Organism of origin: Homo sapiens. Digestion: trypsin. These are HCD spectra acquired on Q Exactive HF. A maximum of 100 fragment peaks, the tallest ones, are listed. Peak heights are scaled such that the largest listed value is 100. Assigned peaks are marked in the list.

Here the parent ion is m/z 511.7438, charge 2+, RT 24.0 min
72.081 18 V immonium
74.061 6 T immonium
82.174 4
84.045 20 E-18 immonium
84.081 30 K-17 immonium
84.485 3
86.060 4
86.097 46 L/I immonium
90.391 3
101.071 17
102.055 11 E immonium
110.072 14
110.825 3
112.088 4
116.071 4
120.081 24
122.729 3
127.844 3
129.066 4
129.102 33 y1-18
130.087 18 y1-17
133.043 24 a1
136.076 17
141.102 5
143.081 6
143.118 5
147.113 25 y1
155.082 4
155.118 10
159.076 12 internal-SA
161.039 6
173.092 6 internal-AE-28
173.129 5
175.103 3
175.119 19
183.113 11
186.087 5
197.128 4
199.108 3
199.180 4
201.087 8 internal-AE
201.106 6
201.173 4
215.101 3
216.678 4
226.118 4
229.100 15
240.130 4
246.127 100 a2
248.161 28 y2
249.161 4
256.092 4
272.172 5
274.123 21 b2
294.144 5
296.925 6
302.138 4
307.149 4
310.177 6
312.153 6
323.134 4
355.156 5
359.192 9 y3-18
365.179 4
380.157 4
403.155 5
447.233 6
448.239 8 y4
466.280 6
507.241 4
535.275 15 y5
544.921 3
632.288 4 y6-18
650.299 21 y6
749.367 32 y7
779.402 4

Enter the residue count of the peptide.
Residues: 9.

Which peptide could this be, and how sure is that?
C(+57.02)LVDSAETK
Certainty: confident, 99%
Competing matches: none

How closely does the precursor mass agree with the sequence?
The m/z should be 511.7448 in theory, so the error is -1.9 ppm.

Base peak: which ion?
Ion a2 is the peak at m/z 246.127: the first 2 residues (CL), charge 1+, minus CO.